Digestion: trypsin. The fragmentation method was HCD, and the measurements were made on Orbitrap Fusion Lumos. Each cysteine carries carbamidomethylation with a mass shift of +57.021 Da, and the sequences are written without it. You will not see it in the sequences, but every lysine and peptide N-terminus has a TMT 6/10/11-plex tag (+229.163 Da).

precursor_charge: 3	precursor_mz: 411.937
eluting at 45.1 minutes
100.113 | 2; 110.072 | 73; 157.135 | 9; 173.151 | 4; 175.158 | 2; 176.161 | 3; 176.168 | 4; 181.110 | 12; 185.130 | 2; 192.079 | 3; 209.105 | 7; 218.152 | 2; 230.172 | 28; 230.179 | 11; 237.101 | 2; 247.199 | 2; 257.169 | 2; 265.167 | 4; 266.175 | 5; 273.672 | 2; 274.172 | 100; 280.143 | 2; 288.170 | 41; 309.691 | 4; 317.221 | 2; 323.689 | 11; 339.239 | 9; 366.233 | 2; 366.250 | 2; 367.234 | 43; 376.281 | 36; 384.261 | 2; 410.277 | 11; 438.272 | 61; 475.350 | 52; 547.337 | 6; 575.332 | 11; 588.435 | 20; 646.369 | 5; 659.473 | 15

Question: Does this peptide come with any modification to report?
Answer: None.

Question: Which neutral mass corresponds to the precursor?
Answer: 1232.789 Da, which is the difference m/z − 1.00728 multiplied by 3.

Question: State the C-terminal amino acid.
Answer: Lysine, written K.

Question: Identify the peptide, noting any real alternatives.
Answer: HAHAIVK
ID confidence: 0.99
Alternative assignments: none

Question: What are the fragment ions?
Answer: 376.281 -> y1; 475.350 -> y2; 588.435 -> y3; 659.473 -> y4; 367.234 -> b1; 438.272 -> b2; 575.332 -> b3; 288.170 -> b3++; 646.369 -> b4; 323.689 -> b4++; 339.239 -> a1; 410.277 -> a2; 547.337 -> a3; 157.135 -> int AI-CO; 181.110 -> int AH-CO; 185.130 -> int AI; 209.105 -> int AH; 280.143 -> int AHA; 110.072 -> imm. H; 230.172 -> cleaved tag

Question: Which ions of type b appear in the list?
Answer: b1, b2, b3 and b4.

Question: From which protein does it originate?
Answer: Succinate--CoA ligase (ADP-forming) (Dhaf_3089, B8G051), residues 337 to 343.

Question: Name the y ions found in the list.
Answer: y1, y2, y3 and y4.